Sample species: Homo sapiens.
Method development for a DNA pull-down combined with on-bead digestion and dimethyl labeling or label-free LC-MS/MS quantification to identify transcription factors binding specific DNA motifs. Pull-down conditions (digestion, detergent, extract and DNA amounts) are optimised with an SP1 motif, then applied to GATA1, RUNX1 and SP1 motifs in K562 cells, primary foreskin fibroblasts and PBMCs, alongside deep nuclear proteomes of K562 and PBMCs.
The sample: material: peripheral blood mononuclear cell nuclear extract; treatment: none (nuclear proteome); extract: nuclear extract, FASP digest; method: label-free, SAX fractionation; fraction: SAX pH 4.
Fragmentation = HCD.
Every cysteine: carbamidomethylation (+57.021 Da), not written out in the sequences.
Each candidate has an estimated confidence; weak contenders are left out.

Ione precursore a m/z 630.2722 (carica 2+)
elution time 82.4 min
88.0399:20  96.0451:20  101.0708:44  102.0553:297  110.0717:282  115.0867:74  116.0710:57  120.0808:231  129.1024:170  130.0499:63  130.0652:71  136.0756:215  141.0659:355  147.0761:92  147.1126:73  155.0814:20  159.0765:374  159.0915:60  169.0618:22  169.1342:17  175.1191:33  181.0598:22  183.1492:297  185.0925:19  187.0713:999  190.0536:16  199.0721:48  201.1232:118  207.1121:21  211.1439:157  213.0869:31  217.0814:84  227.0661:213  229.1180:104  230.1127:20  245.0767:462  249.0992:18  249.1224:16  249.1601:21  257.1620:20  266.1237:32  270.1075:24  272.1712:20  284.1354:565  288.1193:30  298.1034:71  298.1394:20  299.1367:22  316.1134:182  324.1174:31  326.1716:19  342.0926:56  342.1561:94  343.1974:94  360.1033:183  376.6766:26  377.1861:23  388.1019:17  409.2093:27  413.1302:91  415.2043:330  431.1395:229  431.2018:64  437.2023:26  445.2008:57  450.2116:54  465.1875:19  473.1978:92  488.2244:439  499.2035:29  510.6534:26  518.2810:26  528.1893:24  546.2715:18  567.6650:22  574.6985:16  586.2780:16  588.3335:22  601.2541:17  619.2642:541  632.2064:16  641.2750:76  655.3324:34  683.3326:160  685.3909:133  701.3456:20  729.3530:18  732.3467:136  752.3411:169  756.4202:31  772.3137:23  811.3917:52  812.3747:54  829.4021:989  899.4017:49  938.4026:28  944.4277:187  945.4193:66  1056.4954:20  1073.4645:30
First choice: ADEDPIMGFHQ (confidence 99%)
Theoretical neutral mass: 1258.5288 Da
Explained intensity: 75%
Backbone bonds with an ion: 9 of 10
Protein match: Nuclear transport factor 2 (NUTF2, P61970)
Protein positions: 91-101
Organism: Homo sapiens
Neutral mass: 1258.530 Da
Residues the ladder does not order: A1-D2
Explained peaks: imm D at 88.0399, imm Q at 101.0708, imm E at 102.0553, imm H at 110.0717, imm F at 120.0808, y1-NH3 at 130.0499, y1 at 147.0761, a2 at 159.0765, b2-H2O at 169.0618, internal PI-CO at 183.1492, internal DP-CO at 185.0925, b2 at 187.0713, internal PI at 211.1439, internal DP at 213.0869, internal DE-CO at 217.0814, internal DE-H2O at 227.0661, internal DE at 245.0767, y2-H2O at 266.1237, y2 at 284.1354, a3 at 288.1193, b3-H2O at 298.1034, b3 at 316.1134, internal DPI at 326.1716, internal DED-H2O at 342.0926, internal GFH at 342.1561, internal DED at 360.1033, b4-H2O at 413.1302, y7²⁺ at 415.2043, b4 at 431.1395, y3 at 431.2018, internal MGFH at 473.1978, y4 at 488.2244, b5 at 528.1893, internal PIMGF at 546.2715, y5 at 619.2642, b6 at 641.2750, internal PIMGFH at 683.3326, y6 at 732.3467, b7 at 772.3137, y7-NH3 at 812.3747, y7 at 829.4021, y8 at 944.4277, y9 at 1073.4645